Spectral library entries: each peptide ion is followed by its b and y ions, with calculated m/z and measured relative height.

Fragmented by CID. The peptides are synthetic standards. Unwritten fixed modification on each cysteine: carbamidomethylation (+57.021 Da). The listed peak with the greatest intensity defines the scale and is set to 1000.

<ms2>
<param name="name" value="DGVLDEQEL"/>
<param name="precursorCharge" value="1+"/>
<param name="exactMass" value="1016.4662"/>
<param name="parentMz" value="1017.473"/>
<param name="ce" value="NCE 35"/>
<mzs>389.203 500.235 518.246 629.278 633.273 746.357 757.336 845.425 886.379 902.447</mzs>
<intensities>40 40 20 90 50 100 260 30 1000 20</intensities>
<assignment>"y3" "b5" "y4" "b6" "y5" "y6" "b7" "y7" "b8" "y8"</assignment>
</ms2>

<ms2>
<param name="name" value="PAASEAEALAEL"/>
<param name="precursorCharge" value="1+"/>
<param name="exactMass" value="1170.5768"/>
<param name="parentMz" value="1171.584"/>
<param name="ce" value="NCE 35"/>
<mzs>456.209 527.246 656.289 727.326 840.410 911.447 1040.490</mzs>
<intensities>30 50 130 310 570 680 1000</intensities>
<assignment>"b5" "b6" "b7" "b8" "b9" "b10" "b11"</assignment>
</ms2>

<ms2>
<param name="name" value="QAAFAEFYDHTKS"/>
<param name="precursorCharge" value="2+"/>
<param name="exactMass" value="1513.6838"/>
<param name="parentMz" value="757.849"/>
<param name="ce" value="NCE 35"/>
<mzs>234.145 271.140 335.193 418.208 472.251 489.246 549.249 587.278 590.757 618.288 622.783 641.280 658.301 693.820 705.328 750.342 765.357 897.410 928.420 1026.453 1043.447 1097.490 1180.506 1244.558 1281.553 1315.595</mzs>
<intensities>30 50 80 40 460 30 60 200 10 60 60 20 230 50 210 1000 10 420 40 400 70 420 70 230 70 160</intensities>
<assignment>"y2" "b3" "y3" "b4" "y4" "b5" "y9^2" "y5" "b10^2" "b6" "y10^2" "b11^2" "y11^2" "y12^2" "b12^2" "y6" "b7" "y7" "b8" "y8" "b9" "y9" "b10" "y10" "b11" "y11"</assignment>
</ms2>

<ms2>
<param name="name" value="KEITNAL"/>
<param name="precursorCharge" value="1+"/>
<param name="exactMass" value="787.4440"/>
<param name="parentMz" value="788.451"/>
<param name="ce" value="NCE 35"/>
<mzs>258.145 317.182 371.229 418.230 472.277 531.314 586.320 657.357 660.356</mzs>
<intensities>90 10 300 70 180 90 290 1000 110</intensities>
<assignment>"b2" "y3" "b3" "y4" "b4" "y5" "b5" "b6" "y6"</assignment>
</ms2>

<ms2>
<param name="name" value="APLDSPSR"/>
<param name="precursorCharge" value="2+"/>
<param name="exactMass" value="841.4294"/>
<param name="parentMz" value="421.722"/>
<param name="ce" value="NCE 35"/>
<mzs>169.097 282.181 337.677 359.204 386.203 397.208 446.236 484.240 561.263 674.347 771.400</mzs>
<intensities>120 70 40 90 1000 130 250 30 370 390 20</intensities>
<assignment>"b2" "b3" "y6^2" "y3" "y7^2" "b4" "y4" "b5" "y5" "y6" "y7"</assignment>
</ms2>

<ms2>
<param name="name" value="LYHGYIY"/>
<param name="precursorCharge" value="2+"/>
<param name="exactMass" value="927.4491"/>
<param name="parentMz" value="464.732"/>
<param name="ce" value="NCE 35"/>
<mzs>182.081 295.165 374.195 414.214 515.250 634.298 747.382</mzs>
<intensities>500 60 50 30 20 110 1000</intensities>
<assignment>"y1" "y2" "b6^2" "b3" "y4" "b5" "b6"</assignment>
</ms2>

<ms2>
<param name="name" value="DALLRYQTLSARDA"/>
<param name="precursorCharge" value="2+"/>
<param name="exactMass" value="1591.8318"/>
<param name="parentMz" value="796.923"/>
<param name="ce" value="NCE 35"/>
<mzs>413.239 519.252 569.341 616.835 632.336 694.886 703.891 732.404 733.384 739.410 752.399 860.462 861.442 961.510 1024.506 1074.594 1161.626 1232.663</mzs>
<intensities>20 20 80 20 30 240 180 90 80 30 1000 80 80 50 70 70 40 50</intensities>
<assignment>"b4" "y5" "b5" "b11^2" "y6" "b12^2" "y12^2" "b6" "y7" "y13^2" "b13^2" "b7" "y8" "b8" "y9" "b9" "b10" "b11"</assignment>
</ms2>

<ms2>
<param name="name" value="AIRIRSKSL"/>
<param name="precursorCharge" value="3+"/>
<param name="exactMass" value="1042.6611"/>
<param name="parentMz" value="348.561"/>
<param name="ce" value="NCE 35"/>
<mzs>132.102 219.134 305.711 413.275 430.277 456.791</mzs>
<intensities>45 45 45 1000 182 409</intensities>
<assignment>"y1" "y2" "b5^2" "b7^2" "y7^2" "b8^2"</assignment>
</ms2>

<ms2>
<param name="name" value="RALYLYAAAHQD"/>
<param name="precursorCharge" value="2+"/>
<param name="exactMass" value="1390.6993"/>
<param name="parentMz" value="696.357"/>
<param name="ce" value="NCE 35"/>
<mzs>262.103 341.230 390.724 399.162 426.242 461.761 470.199 497.279 504.293 526.246 541.237 565.809 612.274 617.377 618.306 629.838 775.337 780.440 851.477 888.421 922.515 993.552 1051.484 1130.611 1235.605</mzs>
<intensities>90 20 20 230 70 60 140 30 60 20 100 380 130 150 60 930 90 150 200 30 380 1000 30 420 20</intensities>
<assignment>"y2" "b3" "b6^2" "y3" "b7^2" "b8^2" "y4" "b9^2" "b4" "y9^2" "y5" "b10^2" "y6" "b5" "y11^2" "b11^2" "y7" "b6" "b7" "y8" "b8" "b9" "y9" "b10" "y11"</assignment>
</ms2>

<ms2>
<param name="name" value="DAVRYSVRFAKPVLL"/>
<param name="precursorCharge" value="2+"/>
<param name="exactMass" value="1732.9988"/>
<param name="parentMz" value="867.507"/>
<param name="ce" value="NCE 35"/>
<mzs>441.307 442.241 474.257 569.402 647.357 724.940 745.417 774.475 787.508 791.405 801.959 809.993 943.609 947.506 1042.677 1129.709 1165.611 1292.772 1293.706</mzs>
<intensities>30 20 10 20 100 30 60 30 100 20 210 1000 10 10 10 20 30 70 30</intensities>
<assignment>"y4" "b4" "b8^2" "y5" "b11^2" "y12^2" "b13^2" "y13^2" "y7" "b7" "b14^2" "y14^2" "y8" "b8" "y9" "y10" "b10" "y11" "b11"</assignment>
</ms2>

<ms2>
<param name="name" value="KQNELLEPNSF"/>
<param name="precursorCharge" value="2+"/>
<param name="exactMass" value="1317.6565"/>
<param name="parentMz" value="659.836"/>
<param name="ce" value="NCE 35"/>
<mzs>253.118 367.161 464.214 500.246 577.296 593.257 613.330 706.341 726.414 819.425 855.457 1066.553</mzs>
<intensities>20 10 710 40 230 310 90 60 500 40 1000 40</intensities>
<assignment>"y2" "y3" "y4" "b4" "b10^2" "y5" "b5" "y6" "b6" "y7" "b7" "b9"</assignment>
</ms2>

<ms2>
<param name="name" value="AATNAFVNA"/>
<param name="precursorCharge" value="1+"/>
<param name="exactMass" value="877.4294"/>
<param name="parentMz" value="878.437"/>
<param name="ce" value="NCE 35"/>
<mzs>358.172 429.209 450.235 521.272 576.278 635.315 675.346 736.362 789.389 807.400</mzs>
<intensities>10 80 60 30 330 60 1000 110 390 20</intensities>
<assignment>"b4" "b5" "y4" "y5" "b6" "y6" "b7" "y7" "b8" "y8"</assignment>
</ms2>

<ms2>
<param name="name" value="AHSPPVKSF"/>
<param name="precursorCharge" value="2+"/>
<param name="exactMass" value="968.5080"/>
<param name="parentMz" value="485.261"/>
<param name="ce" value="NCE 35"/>
<mzs>166.086 209.103 253.118 296.135 359.206 381.213 402.722 449.743 577.334 589.309 674.387 717.404 761.419</mzs>
<intensities>53 500 132 316 26 66 118 39 26 118 1000 132 540</intensities>
<assignment>"y1" "b2" "y2" "b3" "b7^2" "y3" "b8^2" "y8^2" "y5" "b6" "y6" "b7" "y7"</assignment>
</ms2>

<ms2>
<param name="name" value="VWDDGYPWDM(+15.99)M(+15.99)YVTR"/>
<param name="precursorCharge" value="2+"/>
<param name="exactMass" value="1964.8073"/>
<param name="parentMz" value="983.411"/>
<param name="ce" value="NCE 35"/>
<mzs>401.182 516.209 615.768 685.334 736.294 832.369 833.346 840.837 933.877 947.396 1019.426 1133.475 1134.453 1230.528 1393.592 1450.613 1565.640 1680.667 1690.655</mzs>
<intensities>20 20 70 10 170 50 10 40 30 70 20 20 30 1000 30 60 20 30 20</intensities>
<assignment>"b3" "b4" "y9^2" "y5" "b6" "y6" "b7" "y13^2" "y14^2" "y7" "b8" "y8" "b9" "y9" "y10" "y11" "y12" "y13" "b13"</assignment>
</ms2>